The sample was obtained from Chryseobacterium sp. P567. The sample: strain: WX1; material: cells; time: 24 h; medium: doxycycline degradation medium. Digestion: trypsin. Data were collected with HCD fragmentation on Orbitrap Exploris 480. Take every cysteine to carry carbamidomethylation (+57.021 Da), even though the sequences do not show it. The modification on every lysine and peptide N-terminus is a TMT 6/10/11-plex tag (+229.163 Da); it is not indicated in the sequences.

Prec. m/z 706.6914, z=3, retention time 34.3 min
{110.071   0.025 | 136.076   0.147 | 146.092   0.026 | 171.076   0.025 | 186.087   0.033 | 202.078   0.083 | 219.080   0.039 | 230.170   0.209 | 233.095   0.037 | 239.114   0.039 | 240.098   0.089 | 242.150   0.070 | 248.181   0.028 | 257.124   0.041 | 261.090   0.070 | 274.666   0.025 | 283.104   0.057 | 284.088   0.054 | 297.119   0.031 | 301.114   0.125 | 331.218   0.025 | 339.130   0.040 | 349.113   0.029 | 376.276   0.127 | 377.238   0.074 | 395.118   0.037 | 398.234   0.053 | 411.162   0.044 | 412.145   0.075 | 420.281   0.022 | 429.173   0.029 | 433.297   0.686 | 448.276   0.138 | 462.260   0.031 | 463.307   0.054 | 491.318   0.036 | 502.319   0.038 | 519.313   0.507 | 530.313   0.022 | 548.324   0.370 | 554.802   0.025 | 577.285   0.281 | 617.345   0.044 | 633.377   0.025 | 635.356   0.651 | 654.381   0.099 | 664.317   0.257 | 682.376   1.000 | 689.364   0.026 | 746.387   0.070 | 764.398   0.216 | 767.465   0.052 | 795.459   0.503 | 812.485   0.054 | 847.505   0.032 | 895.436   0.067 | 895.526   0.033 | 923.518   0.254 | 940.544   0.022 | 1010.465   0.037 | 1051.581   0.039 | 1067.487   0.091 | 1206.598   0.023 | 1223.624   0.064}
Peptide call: FAAYLQQGDMESN[+0.9840]GK
Confidence: high, 99%
Also possible: none
PTMs: deamidation on N13 | Elemental formula: C87[13C]8H146N20[15N]2O30S | Theoretical neutral mass: 2117.0505 Da | Precursor mass error: +0.9 ppm | Share of listed intensity explained: 79% | Bond coverage: 14 of 14 | Protein match: Glucose-6-phosphate isomerase (pgi, A0AAD1DVF8) | Location: 343-357 | Precursor neutral mass: 2117.052 Da
Explained peaks:
mz,ion
136.076,immonium Y
186.087,int QG
230.170,whole tag
233.095,int ME-CO
242.150,int LQ
257.124,int QQ
261.090,int ME
274.666,y3++
301.114,int QGD
376.276,y1
377.238,b1
420.281,a2
429.173,int QQGD
433.297,y2
448.276,b2
491.318,a3
519.313,b3
530.313,y3-H2O
548.324,y3
617.345,y4-H2O
635.356,y4
654.381,a4
682.376,b4
746.387,y5-H2O
764.398,y5
767.465,a5
795.459,b5
895.436,y6
895.526,a6
923.518,b6
1010.465,y7
1051.581,b7
1067.487,y8
1206.598,b9-NH3
1223.624,b9